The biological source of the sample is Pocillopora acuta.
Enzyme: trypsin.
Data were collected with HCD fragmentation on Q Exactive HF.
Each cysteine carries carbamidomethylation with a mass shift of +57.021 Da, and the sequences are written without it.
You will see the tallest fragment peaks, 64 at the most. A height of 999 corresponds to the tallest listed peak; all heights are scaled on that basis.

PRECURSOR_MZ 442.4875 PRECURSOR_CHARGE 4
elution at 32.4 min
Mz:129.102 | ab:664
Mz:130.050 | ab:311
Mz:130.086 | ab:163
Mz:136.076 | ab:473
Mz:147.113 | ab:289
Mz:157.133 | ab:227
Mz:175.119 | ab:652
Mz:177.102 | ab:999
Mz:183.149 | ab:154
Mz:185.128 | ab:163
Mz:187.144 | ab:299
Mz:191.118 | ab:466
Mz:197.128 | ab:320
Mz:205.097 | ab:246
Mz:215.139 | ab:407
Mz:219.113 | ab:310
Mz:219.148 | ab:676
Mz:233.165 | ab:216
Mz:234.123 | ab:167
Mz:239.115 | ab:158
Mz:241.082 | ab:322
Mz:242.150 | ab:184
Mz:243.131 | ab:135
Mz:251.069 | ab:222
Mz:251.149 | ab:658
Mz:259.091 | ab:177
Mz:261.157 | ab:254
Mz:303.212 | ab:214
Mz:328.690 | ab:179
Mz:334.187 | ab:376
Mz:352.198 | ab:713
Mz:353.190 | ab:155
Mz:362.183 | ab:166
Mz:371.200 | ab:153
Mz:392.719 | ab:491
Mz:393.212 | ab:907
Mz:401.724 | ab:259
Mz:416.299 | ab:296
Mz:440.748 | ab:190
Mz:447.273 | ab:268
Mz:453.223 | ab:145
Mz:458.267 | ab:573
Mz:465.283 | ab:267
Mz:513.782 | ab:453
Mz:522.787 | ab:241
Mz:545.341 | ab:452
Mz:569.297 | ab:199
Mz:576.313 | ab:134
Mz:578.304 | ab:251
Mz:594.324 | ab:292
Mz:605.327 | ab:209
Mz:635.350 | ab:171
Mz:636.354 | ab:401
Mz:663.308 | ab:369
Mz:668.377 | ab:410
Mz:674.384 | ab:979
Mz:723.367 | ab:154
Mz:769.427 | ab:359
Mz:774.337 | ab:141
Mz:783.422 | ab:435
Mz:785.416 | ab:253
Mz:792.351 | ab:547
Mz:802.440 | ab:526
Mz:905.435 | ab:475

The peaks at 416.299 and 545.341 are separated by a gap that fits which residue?
With a residue mass of 129.043, glutamate (E) matches the gap of 129.042.

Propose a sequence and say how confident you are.
IHTLEEELQEELKR (prob. 0.99)

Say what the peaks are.
674.384 y5+, 393.212 y6-NH3++, 352.198 b3+, 251.149 b2+, 175.119 y1+, 458.267 y7++, 802.440 y6+, 392.719 y6-H2O++, 513.782 y8-H2O++, 545.341 y4+, 215.139 int TL, 334.187 b3-H2O+, 241.082 int EE-H2O, 197.128 int TL-H2O, 187.144 int TL-CO, 416.299 y3+, 594.324 b5+, 447.273 b4-H2O+, 465.283 b4+, 401.724 y6++, 785.416 y6-NH3+, 578.304 y9-H2O++, 522.787 y8++, 303.212 y2+, 242.150 int LQ, 328.690 y5-H2O++, 259.091 int EE, 362.183 b6++, 239.115 int HT, 723.367 b6+, 576.313 b5-H2O+

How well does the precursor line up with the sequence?
Calculated m/z 442.4875 implies an error of -0.1 ppm.

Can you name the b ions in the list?
b2, b3, b4, b5 and b6.

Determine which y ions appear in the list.
y1, y2, y3, y4, y5, y6, y7 and y8.